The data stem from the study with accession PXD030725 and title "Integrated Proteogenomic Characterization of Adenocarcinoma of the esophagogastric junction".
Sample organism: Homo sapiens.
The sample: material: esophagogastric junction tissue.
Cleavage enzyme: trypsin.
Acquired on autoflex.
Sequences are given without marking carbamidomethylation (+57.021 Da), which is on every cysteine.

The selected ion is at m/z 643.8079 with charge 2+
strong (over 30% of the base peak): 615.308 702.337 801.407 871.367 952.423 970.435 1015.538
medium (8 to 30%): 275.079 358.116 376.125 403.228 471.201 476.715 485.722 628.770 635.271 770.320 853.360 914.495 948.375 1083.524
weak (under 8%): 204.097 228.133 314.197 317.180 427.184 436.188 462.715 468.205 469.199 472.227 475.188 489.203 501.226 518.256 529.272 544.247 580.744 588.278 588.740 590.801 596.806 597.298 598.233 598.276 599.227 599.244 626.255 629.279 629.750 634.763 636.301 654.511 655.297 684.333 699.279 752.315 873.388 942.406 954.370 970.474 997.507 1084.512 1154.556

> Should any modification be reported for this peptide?
No modifications to list.

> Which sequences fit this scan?
NSVCHTATVIAN (prob. 99%)

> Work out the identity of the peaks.
970.44 is b9, 871.37 is b8, 952.42 is b9-H2O, 1083.52 is b10, 770.32 is b7, 476.72 is b9-H2O++, 485.72 is b9++, 853.36 is b8-H2O, 427.18 is b8-H2O++, 1154.56 is b11, 204.10 is y2, 699.28 is b6, 752.32 is b7-H2O, 598.23 is b5, 436.19 is b8++, 317.18 is y3

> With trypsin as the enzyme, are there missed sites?
Missed sites: 0.